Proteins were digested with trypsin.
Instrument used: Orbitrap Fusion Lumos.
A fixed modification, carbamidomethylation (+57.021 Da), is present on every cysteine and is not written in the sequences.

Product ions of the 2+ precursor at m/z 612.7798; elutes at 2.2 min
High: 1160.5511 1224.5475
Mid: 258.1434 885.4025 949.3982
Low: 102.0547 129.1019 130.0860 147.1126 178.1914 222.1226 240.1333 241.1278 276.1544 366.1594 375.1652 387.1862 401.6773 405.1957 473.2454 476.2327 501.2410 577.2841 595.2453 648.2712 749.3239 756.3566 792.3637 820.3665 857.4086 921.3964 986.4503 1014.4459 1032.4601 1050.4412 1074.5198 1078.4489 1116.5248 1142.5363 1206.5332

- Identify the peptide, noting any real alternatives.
    TRNEM(ox)TAEEK (confidence 0.99)

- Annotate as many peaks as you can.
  {"102.0547": "E immonium", "129.1019": "y_1-H2O+", "130.0860": "y_1-NH3+", "147.1126": "y_1+", "241.1278": "b_2-NH3+", "258.1434": "y_2-H2O+", "276.1544": "y_2+", "366.1594": "b_6-H2O++", "375.1652": "b_6++", "387.1862": "y_3-H2O+", "401.6773": "b_7-H2O++", "405.1957": "y_3+", "473.2454": "a_4+", "476.2327": "y_4+", "501.2410": "b_4+", "577.2841": "y_5+", "648.2712": "b_5+", "749.3239": "b_6+", "756.3566": "b_7-CH4SO+", "792.3637": "a_7+", "820.3665": "b_7+", "885.4025": "b_8-CH4SO+", "949.3982": "b_8+", "1014.4459": "b_9-CH4SO+", "1078.4489": "b_9+", "1224.5475": "parent+"}